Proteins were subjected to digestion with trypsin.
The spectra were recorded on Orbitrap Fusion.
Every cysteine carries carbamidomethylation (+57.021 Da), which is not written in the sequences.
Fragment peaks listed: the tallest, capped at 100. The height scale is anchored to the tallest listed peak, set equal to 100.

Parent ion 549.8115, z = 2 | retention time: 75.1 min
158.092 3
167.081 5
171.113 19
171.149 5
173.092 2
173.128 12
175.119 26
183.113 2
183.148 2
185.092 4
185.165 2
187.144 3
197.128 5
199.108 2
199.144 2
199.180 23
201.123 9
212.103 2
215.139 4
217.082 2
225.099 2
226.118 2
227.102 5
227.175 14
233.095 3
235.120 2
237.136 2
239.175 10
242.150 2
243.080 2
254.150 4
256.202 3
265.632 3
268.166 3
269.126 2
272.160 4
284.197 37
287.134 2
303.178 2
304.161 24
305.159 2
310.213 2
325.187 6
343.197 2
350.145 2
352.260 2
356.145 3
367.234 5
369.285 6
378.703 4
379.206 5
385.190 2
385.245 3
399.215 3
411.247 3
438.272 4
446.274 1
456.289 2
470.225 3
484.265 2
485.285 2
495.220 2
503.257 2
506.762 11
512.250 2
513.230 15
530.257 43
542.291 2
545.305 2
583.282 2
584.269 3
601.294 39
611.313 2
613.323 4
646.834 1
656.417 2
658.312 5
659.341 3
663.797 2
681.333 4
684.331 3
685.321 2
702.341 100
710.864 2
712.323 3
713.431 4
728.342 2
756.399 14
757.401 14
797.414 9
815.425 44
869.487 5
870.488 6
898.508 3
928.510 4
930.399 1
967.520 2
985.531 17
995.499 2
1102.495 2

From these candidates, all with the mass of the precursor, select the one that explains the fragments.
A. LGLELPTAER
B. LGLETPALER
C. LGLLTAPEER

(C)
Ion matches (b and y): 7 for A, 7 for B and 10 for C.

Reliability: 99%
Peak assignments: 158.09 is y1-NH3 | 171.11 is b2 | 173.09 is TA internal | 175.12 is y1 | 187.14 is LT-CO internal | 197.13 is LT-H2O internal | 199.11 is PE-CO internal | 199.18 is LL-CO internal | 215.14 is LT internal | 227.10 is PE internal | 227.18 is LL internal | 256.20 is a3 | 284.20 is b3 | 287.13 is y2-NH3 | 304.16 is y2 | 356.15 is PEE internal | 385.25 is GLLT internal | 399.22 is y7-H2O 2+ | 484.27 is y9-H2O 2+ | 512.25 is y4-H2O | 513.23 is y4-NH3 | 530.26 is y4 | 583.28 is y5-H2O | 584.27 is y5-NH3 | 601.29 is y5 | 684.33 is y6-H2O | 685.32 is y6-NH3 | 702.34 is y6 | 797.41 is y7-H2O | 815.43 is y7 | 928.51 is y8 | 967.52 is y9-H2O | 985.53 is y9